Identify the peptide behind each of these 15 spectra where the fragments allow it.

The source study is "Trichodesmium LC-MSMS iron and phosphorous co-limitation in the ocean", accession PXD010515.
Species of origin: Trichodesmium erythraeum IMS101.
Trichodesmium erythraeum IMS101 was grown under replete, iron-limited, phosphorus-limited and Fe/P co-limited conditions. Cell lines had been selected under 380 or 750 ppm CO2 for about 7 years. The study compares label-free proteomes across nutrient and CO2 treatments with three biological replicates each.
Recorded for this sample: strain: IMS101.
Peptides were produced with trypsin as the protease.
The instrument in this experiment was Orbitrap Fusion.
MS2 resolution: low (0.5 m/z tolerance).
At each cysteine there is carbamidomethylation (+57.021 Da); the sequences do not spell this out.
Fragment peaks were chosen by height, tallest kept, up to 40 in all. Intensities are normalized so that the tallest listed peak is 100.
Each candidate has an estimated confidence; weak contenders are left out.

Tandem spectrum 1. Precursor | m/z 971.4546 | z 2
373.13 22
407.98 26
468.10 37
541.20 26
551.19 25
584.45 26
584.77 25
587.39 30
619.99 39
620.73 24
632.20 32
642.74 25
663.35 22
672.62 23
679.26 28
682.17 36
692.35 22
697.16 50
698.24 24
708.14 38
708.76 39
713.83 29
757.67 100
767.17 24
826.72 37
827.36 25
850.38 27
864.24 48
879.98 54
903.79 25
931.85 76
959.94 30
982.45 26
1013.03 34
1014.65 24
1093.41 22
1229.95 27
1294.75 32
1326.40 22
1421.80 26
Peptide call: none found

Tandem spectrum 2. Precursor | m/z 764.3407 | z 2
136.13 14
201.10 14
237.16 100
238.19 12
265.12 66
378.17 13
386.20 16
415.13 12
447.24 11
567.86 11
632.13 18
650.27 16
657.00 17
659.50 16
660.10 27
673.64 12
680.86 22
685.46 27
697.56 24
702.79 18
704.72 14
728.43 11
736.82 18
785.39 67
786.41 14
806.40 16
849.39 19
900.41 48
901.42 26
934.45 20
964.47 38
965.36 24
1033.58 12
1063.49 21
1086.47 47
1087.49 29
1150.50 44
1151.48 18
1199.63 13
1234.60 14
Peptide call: unidentified

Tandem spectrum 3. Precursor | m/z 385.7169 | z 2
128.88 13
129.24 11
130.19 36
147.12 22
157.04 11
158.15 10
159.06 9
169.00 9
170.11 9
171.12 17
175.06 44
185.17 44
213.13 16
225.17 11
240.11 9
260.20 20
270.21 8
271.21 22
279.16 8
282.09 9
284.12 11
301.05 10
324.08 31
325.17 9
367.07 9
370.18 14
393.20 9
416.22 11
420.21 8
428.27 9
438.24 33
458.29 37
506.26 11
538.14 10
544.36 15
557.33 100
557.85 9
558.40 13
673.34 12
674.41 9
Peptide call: none found

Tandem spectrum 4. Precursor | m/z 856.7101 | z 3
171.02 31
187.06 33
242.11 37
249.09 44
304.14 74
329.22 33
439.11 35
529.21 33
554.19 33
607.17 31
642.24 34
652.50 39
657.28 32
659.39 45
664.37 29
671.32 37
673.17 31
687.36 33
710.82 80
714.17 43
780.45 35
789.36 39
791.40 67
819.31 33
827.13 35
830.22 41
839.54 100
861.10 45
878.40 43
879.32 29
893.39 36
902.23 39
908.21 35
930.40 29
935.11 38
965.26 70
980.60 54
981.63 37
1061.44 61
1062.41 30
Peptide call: unidentified

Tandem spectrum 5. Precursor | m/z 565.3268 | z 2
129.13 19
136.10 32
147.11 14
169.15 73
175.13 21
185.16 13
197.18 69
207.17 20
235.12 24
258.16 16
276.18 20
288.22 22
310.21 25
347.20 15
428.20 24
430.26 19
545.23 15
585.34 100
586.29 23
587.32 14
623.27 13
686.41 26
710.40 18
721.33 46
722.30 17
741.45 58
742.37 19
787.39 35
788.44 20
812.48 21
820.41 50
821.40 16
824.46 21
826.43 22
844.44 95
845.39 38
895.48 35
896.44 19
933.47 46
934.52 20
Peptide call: PVLVGTTSVEK, probable, 90%
Monoisotopic mass: 1128.6390 Da
Intensity explained: 37%
Backbone bonds with an ion: 5 of 10
Order not shown by the fragments: P1-V2, G5-V9
Assignments:
y1-H2O 129.13
y1 147.11
a2 169.15
b2 197.18
y2-H2O 258.16
y2 276.18
b3 310.21
y5-H2O 545.23
y7 721.33
y7 isotope 722.30
y8 820.41
y8 isotope 821.40
y9 933.47
y9 isotope 934.52

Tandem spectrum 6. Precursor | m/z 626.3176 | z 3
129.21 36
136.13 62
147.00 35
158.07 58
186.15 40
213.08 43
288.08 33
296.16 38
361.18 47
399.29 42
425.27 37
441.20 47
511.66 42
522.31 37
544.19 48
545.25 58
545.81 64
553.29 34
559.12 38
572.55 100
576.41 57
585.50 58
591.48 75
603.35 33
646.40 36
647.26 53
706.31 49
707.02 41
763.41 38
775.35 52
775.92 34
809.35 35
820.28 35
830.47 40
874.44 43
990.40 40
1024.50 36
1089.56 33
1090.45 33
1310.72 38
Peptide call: no reliable match

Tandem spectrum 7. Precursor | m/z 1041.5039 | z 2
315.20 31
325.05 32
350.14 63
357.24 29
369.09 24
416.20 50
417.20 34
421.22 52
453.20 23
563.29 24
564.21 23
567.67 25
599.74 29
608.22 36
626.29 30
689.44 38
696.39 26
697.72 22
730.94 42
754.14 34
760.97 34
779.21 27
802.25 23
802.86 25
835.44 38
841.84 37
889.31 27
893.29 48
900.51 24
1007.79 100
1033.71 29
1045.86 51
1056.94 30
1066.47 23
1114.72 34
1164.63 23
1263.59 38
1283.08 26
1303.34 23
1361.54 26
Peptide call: YADAIGLDGEELANSFPTAK, likely, 65%; else none of these, unlikely, 35%
Assignments:
b3 350.14
y4 416.20
b4 421.22
y5 563.29
y8 835.44
y12 1263.59
y13-NH3 1361.54

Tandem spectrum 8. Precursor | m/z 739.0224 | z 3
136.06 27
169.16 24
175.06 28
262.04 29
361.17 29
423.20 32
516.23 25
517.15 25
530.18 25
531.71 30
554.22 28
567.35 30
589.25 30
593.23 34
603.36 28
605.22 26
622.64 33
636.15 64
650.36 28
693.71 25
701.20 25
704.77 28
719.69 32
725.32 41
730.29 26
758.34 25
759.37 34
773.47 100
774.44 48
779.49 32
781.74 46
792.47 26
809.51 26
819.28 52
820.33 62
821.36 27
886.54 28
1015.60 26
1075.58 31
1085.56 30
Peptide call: no reliable match

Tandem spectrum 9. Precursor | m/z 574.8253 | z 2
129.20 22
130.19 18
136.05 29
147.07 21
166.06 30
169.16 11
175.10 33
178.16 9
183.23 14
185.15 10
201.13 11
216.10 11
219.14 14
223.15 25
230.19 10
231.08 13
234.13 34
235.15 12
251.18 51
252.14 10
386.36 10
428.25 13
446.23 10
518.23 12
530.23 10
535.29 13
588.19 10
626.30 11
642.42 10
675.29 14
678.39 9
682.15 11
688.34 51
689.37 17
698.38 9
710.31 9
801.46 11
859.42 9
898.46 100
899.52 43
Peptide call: KAAFAAAGNISK, likely, 80%; else none of these, unlikely, 20%
Assignments:
y1-H2O 129.20
y1 147.07
b2-NH3 183.23
y2-H2O 216.10
y2 234.13
y5 518.23
y7-H2O 642.42
b8 688.34
b8 isotope 689.37
b10-NH3 898.46
b10-NH3 isotope 899.52

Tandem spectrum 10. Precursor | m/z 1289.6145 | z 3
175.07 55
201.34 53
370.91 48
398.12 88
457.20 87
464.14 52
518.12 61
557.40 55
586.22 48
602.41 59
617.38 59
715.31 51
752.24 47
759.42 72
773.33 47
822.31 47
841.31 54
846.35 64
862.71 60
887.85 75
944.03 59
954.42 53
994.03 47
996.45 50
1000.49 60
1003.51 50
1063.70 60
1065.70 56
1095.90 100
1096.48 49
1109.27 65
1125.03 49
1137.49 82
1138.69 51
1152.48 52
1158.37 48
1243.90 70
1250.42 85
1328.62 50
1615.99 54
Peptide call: no peptide assigned

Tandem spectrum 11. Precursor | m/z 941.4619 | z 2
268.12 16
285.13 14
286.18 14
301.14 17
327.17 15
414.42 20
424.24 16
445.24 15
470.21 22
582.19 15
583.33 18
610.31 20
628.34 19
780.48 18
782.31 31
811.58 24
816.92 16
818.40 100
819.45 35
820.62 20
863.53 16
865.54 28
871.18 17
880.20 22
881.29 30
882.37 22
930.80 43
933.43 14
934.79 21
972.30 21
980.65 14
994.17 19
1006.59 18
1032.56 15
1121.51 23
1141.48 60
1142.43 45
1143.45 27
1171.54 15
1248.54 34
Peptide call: GGTLLWIPEECHEVNK, possible, 60%; else none of these, possible, 40%
Assignments:
a4 301.14
a5 414.42
b5-H2O 424.24
b6-H2O 610.31
b6 628.34
b14²⁺ 811.58
y9 1141.48
y9 isotope 1142.43

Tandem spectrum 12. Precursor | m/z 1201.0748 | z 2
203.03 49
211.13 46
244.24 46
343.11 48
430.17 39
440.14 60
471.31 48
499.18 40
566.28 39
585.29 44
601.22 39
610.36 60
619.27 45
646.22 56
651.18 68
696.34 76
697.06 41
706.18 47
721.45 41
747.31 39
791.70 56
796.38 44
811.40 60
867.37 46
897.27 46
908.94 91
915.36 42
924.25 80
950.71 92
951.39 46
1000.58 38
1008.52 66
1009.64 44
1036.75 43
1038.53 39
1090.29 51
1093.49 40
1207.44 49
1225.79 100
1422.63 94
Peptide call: unknown

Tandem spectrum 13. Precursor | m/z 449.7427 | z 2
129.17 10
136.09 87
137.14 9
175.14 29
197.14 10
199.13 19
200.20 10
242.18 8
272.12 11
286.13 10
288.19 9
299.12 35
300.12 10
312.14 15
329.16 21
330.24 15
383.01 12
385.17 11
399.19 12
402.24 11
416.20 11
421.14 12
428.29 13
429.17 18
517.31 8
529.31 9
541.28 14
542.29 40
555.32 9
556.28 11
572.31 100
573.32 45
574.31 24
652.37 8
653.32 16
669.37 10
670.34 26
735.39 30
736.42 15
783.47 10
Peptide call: YYGLLNR, likely, 75%; else none of these, unlikely, 25%
Assignments:
y1 175.14
y2-NH3 272.12
a2 299.12
y3-NH3 385.17
y3 402.24
y5-NH3 555.32
y5 572.31
y5 isotope 573.32
y6 735.39
y6 isotope 736.42

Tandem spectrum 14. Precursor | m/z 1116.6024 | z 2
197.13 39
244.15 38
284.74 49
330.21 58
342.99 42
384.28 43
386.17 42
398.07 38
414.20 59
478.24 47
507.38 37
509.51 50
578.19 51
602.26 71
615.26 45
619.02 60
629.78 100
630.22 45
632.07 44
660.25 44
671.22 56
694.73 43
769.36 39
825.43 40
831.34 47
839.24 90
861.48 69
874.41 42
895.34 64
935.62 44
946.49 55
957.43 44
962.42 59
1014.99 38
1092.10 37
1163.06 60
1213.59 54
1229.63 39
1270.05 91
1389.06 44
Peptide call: no peptide assigned

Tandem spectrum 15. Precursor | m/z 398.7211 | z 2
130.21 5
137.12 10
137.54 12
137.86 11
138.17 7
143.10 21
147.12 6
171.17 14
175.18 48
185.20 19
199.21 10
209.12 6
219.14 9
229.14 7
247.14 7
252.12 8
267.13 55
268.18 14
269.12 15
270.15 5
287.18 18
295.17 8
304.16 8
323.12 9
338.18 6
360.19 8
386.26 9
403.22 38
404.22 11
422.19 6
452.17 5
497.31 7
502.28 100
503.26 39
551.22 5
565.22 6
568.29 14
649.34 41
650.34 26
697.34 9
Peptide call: none found